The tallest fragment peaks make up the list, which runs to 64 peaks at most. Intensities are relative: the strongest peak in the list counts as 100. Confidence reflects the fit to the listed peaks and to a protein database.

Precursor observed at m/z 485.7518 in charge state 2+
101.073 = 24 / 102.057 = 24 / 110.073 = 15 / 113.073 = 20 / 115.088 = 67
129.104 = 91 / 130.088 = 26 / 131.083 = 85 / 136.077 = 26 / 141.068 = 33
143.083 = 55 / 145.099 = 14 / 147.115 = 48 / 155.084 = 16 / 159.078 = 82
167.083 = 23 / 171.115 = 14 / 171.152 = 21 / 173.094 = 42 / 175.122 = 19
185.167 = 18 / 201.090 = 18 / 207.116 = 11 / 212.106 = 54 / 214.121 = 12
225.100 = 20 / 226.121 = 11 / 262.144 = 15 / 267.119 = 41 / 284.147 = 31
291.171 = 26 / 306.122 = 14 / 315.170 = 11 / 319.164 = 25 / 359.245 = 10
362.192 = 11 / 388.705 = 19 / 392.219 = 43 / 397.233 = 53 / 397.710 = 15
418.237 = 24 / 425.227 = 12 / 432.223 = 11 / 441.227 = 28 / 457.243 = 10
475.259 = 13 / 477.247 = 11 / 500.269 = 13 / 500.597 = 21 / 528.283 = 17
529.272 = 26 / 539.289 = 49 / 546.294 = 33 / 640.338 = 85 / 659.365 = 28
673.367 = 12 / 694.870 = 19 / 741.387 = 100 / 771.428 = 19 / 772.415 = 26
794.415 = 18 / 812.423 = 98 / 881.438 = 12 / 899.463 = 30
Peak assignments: 147.115 (y1 +K), 291.171 (y3 +GS), 392.219 (y4 +T), 539.289 (y5 +F), 640.338 (y6 +T), 741.387 (y7 +T), 812.423 (y8 +A), 899.463 (y9 +S), 159.078 (b2 +AS), 129.104 (y1-H2O), 130.088 (y1-NH3), 362.192 (y7-H2O²⁺), 794.415 (y8-H2O), 397.710 (y8-H2O²⁺), 441.227 (y9-H2O²⁺), 141.068 (b2-H2O), 212.106 (b3-H2O), 131.083 (a2), 145.099 (int. AT-CO), 155.084 (int. AT-H2O), 173.094 (int. AT)
Candidate: ASATTFTGSK
Posterior probability: 0.99
Next best: none
Modifications: none
Formula: C41H67N11O16
Theoretical neutral mass: 969.4767 Da
Backbone bonds with an ion: 8 of 9
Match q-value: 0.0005
Protein's organism: Leuconostoc gasicomitatum
Neutral mass: 969.489 Da
Specificity: one end was not made by the enzyme

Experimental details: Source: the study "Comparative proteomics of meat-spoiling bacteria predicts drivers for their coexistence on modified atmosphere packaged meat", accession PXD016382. The sample: material: bacterial cells; medium: meat simulation medium; time: exponential growth phase. Proteins were proteolysed with trypsin. MS2 spectra: HCD, acquired on Q Exactive HF-X.